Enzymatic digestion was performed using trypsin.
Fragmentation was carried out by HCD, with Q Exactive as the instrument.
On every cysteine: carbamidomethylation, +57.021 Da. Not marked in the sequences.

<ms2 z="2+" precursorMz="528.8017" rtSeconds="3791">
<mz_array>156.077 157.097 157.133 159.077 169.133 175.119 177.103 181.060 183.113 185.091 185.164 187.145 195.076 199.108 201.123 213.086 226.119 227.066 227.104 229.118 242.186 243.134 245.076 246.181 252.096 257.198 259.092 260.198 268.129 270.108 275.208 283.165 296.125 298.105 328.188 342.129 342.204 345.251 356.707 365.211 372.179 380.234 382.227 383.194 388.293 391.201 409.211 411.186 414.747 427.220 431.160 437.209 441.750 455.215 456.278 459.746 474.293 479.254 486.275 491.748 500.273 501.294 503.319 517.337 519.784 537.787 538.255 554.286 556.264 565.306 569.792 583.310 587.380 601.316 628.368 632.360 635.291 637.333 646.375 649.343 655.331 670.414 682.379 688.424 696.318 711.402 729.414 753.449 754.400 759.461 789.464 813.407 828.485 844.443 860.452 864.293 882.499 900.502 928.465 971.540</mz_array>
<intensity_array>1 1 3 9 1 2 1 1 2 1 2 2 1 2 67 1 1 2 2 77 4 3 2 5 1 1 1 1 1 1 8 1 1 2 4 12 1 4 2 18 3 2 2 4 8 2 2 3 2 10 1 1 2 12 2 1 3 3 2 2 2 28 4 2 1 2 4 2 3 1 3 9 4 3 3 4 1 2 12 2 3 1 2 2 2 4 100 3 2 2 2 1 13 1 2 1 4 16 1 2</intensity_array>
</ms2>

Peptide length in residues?
9 residues long.

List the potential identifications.
1) DLVPEDLKK, 0.99

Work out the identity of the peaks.
- y6, 729.414
- b2, 229.118
- a2, 201.123
- y6 2+, 365.211
- y7, 828.485
- int(PED), 342.129
- int(PEDL), 455.215
- int(PEDLK), 583.310
- y3, 388.293
- y2, 275.208
- y5, 632.360
- y6-H2O, 711.402
- b3, 328.188
- y4, 503.319
- int(LK), 242.186
- int(PE-CO), 199.108
- int(ED-H2O), 227.066
- y7 2+, 414.747
- b5, 554.286
- int(PE), 227.104
- int(ED), 245.076
- y2-H2O, 257.198